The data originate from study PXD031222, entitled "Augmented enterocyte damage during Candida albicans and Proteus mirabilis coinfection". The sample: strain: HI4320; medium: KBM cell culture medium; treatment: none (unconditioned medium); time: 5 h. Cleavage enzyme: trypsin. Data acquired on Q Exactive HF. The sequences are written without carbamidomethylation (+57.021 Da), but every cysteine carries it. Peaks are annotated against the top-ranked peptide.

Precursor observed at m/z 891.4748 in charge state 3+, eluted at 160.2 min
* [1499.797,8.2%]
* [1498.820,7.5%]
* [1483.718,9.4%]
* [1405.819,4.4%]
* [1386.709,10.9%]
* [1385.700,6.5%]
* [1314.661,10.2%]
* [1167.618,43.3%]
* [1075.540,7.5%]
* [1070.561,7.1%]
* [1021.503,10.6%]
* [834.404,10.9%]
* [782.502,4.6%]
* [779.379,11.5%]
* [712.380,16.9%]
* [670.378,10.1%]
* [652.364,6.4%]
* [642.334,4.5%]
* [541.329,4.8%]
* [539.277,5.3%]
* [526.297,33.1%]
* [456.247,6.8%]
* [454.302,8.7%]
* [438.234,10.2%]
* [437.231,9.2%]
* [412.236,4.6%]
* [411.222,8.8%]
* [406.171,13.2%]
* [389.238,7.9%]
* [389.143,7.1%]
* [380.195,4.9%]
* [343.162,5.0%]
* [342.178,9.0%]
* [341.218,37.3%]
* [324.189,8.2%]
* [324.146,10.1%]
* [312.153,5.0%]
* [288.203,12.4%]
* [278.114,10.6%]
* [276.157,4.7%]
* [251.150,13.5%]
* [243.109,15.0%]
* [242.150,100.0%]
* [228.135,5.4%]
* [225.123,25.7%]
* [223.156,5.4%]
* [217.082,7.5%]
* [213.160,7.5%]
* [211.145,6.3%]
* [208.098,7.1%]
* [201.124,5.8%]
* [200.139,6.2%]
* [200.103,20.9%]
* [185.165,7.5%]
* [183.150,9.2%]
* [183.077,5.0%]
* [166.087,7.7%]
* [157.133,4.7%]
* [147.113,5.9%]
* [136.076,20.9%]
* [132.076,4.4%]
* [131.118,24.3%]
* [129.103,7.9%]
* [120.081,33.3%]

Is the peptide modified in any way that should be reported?
The answer is no.

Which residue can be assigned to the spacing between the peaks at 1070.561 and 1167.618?
The peaks are 97.057 apart, matching proline (P) with residue mass 97.053.

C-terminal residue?
Lysine (K).

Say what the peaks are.
ion	m/z
y1	147.11
y2	276.16
y3	389.24
y4	526.30
y5	712.38
y9	1070.56
y10	1167.62
y12	1385.70
y13	1498.82
b2	242.15
b3	341.22
b4	454.30
b5	541.33
b6	670.38
b9	1075.54
y1-H2O	129.10
b2-NH3	225.12
b3-NH3	324.19
b6-H2O	652.36
int(VL-CO)	185.17
int(QV-CO)	200.14
int(LS)	201.12
int(VL)	213.16
int(SE)	217.08
int(HL-CO)	223.16
int(QV)	228.14
int(NQ)	243.11
int(HL)	251.15
int(YN)	278.11
int(WH)	324.15
int(NQV)	342.18
int(PGST)	343.16
int(HLE)	380.20
int(YNQ)	406.17
int(LWH)	437.23
int(PGSTL)	456.25
Imm-F	120.08
Imm-Y	136.08
y12 isotope	1386.71

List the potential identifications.
IQVLSEYNQVIAFPGSTLWHLEK
Confidence: 0.99
Other possibilities: -